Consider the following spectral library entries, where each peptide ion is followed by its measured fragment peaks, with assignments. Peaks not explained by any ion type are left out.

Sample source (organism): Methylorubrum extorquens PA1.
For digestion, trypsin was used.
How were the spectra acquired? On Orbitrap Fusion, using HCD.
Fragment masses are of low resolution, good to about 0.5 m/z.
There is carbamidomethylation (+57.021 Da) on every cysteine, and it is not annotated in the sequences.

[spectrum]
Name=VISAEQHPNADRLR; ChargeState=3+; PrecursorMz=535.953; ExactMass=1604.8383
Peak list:
185.14; 270 = a2
213.27; 46 = b2
272.18; 25 = a3
421.27; 35 = y7²⁺
444.44; 26 = y3
465.38; 25 = y12³⁺
490.12; 27 = y8²⁺
503.18; 37 = y13³⁺
524.27; 23 = b10²⁺
618.42; 56 = y10²⁺
653.97; 189 = y11²⁺
688.68; 98 = y12-H2O²⁺ or y12-NH3²⁺
697.55; 999 = y12²⁺
754.16; 101 = y13²⁺
Certainty: very strong

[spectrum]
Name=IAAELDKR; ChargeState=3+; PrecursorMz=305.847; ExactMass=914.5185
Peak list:
157.14; 177 = a2 or y1-H2O
175.14; 367 = y1
185.17; 67 = b2
193.09; 38 = b4²⁺
266.19; 120 = y4²⁺
303.23; 999 = y2
321.80; 346 = y5-H2O²⁺
366.31; 179 = y6²⁺
401.87; 40 = y7²⁺
418.18; 183 = y3
419.23; 37 = y3 isotope
531.34; 212 = y4
532.32; 83 = y4 isotope
660.45; 176 = y5
661.40; 79 = y5 isotope
Certainty: very strong

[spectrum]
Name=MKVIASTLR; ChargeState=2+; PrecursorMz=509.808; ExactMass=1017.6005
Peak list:
175.09; 145 = y1
243.20; 42 = b2-NH3
260.19; 425 = b2
341.27; 125 = b3-H2O
359.16; 480 = b3
444.21; 223 = y8²⁺ or a4
459.31; 38 = y4-NH3
472.32; 59 = b4
476.28; 157 = y4
547.32; 391 = y5
548.19; 54 = y5 isotope
642.40; 55 = y6-H2O
660.41; 931 = y6
661.36; 271 = y6 isotope
759.57; 999 = y7
760.57; 226 = y7 isotope
887.66; 83 = y8
Certainty: very strong

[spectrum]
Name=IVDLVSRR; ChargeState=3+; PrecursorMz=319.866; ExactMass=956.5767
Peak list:
175.10; 501 = y1
185.24; 401 = a2
213.16; 63 = b2
259.29; 106 = y4²⁺
315.81; 999 = y5²⁺
328.12; 72 = b3
373.30; 434 = y6²⁺
401.26; 232 = y3-NH3
402.27; 50 = y3-NH3 isotope
418.26; 150 = y3
422.96; 423 = y7²⁺
500.23; 284 = y4-NH3
501.31; 97 = y4-NH3 isotope
517.40; 79 = y4
Certainty: very strong